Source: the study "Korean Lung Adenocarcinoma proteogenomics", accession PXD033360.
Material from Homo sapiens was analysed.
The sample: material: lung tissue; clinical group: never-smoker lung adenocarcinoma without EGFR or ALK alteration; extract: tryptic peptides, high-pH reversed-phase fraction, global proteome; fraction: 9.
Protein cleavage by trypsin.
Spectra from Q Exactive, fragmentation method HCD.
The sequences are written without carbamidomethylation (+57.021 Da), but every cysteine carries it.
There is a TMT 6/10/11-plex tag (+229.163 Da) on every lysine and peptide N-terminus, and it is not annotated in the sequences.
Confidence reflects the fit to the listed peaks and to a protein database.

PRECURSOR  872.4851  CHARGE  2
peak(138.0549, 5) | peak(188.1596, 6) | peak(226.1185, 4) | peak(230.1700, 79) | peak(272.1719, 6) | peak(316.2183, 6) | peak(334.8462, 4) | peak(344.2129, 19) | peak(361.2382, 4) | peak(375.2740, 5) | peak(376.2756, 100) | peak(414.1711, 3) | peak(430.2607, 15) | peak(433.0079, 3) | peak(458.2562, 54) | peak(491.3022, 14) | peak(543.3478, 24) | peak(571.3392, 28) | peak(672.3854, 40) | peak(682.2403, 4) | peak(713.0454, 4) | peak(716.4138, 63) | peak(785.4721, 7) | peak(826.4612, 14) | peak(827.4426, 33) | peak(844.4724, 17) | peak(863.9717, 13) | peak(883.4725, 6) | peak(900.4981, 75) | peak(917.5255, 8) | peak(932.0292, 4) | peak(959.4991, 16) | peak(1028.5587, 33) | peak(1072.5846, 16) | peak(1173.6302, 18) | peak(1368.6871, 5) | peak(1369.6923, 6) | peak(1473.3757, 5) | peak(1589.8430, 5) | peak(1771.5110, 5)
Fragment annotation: [(226.12, "int QP"), (230.17, "tag ion"), (316.22, "a1+"), (344.21, "b1+"), (376.28, "y1+"), (430.26, "a2+"), (458.26, "b2+"), (491.30, "y2+"), (543.35, "a3+"), (571.34, "b3+"), (672.39, "b4+"), (716.41, "y4+"), (785.47, "b5+"), (826.46, "y5-H2O+"), (827.44, "y5-NH3+"), (844.47, "y5+"), (863.97, "precursor-NH3++"), (883.47, "b6-NH3+"), (900.50, "b6+"), (959.50, "y6+"), (1028.56, "b7+"), (1072.58, "y7+"), (1173.63, "y8+"), (1368.69, "b10+"), (1369.69, "b10+ iso1")]
Peptide call: NNLTLDQPQDK (prob. 99%)
Mods: only the fixed ones | Elemental formula: C69[13C]8H128N18[15N]2O25 | Theoretical neutral mass: 1742.9569 Da | Precursor error: -0.7 ppm | Cleavages seen: 9 of 10 | Protein: TRAF family member-associated NF-kappa-B activator (TANK, Q92844) | Residues whose order the peaks leave open: P8-Q9